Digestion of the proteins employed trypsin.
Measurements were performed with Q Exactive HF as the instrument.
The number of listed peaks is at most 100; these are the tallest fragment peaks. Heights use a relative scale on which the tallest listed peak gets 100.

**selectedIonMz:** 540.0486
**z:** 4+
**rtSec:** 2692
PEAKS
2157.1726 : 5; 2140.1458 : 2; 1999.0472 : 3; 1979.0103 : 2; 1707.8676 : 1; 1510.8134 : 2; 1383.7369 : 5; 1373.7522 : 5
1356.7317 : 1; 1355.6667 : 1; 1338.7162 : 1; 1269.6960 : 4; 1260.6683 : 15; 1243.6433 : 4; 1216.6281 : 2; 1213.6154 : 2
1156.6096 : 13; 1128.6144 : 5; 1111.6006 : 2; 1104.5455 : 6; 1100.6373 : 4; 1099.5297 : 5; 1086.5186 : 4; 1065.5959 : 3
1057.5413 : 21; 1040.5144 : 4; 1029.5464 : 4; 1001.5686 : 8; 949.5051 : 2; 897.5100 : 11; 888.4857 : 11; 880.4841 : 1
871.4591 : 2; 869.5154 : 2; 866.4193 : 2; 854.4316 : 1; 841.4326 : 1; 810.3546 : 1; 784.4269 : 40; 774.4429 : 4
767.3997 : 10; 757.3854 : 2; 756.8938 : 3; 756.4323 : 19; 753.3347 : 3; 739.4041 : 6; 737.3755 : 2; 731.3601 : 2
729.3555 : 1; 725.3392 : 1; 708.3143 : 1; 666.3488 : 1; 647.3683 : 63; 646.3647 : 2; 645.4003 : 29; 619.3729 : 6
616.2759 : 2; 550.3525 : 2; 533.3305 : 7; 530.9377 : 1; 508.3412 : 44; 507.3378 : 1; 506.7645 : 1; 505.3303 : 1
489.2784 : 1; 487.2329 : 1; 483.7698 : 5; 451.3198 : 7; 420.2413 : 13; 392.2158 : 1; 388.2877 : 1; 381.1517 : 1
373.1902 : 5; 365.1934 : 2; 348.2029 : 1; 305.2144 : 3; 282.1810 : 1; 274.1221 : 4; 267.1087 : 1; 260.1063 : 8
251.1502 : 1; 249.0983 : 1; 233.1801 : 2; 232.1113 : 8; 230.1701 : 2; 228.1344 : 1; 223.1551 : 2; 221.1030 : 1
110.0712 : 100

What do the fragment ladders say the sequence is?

Precursor at m/z 540.0486 and 4+, hence neutral mass 2156.165 Da.

Stepping through the y ions from the C-terminus, beginning from water plus a proton (19.018):
y1 451.3198: +432.3020 = K(+304.21)
y2 508.3412: +57.0214 = G
y3 645.4003: +137.0591 = H
y4 774.4429: +129.0426 = E
y5 888.4857: +114.0428 = N
y6 1001.5686: +113.0829 = L/I
y7 1100.6373: +99.0687 = V
y8 1260.6683: +160.0310 = C(+57.02)
y9 1373.7522: +113.0839 = L/I
y10 1510.8134: +137.0612 = H
Interval from the last y ion to the full peptide (MH+): 646.36 = a gap, not read here

b fragments, read from the N-terminus, starting with one proton (1.007):
b1 420.2413: +419.2340 = D with the terminal +304.21
b2 533.3305: +113.0892 = L/I
b3 647.3683: +114.0378 = N
b4 784.4269: +137.0586 = H
b5 897.5100: +113.0831 = L/I
b6 1057.5413: +160.0313 = C(+57.02)
b7 1156.6096: +99.0683 = V
b8 1269.6960: +113.0864 = L/I
b9 1383.7369: +114.0409 = N

[+304.2071]-DLNHIC[+57.0215]VINEHGK[+304.2071], calculated mass 2156.166 Da, is the peptide that was matched. The masses do not tell L from I, so that choice is not read from the ladders.

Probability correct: 0.99
Explained peaks: imm. H (110.0712), internal HI-CO (223.1551), internal LN (228.1344), internal C[+57.0215]V-CO (232.1113), internal EH-H2O (249.0983), internal HI (251.1502), internal C[+57.0215]V (260.1063), internal EH (267.1087), internal IC[+57.0215] (274.1221), whole tag (305.2144), internal LNH (365.1934), internal IC[+57.0215]V (373.1902), internal NEH (381.1517), b(1) (420.2413), y(1) (451.3198), internal C[+57.0215]VIN (487.2329), a(2) (505.3303), y(2) (508.3412), b(2) (533.3305), a(3) (619.3729), y(3) (645.4003), b(3) (647.3683), y(4)-H2O (756.4323), b(10)++ (756.8938), b(4)-NH3 (767.3997), y(4) (774.4429), b(4) (784.4269), a(5) (869.5154), y(5)-NH3 (871.4591), b(5)-NH3 (880.4841), y(5) (888.4857), b(5) (897.5100), y(6) (1001.5686), a(6) (1029.5464), b(6)-NH3 (1040.5144), b(6) (1057.5413), y(7) (1100.6373), a(7) (1128.6144), b(7) (1156.6096), y(8)-NH3 (1243.6433), y(8) (1260.6683), b(8) (1269.6960), y(9)-NH3 (1356.7317), y(9) (1373.7522), b(9) (1383.7369), y(10) (1510.8134), precursor (2157.1726)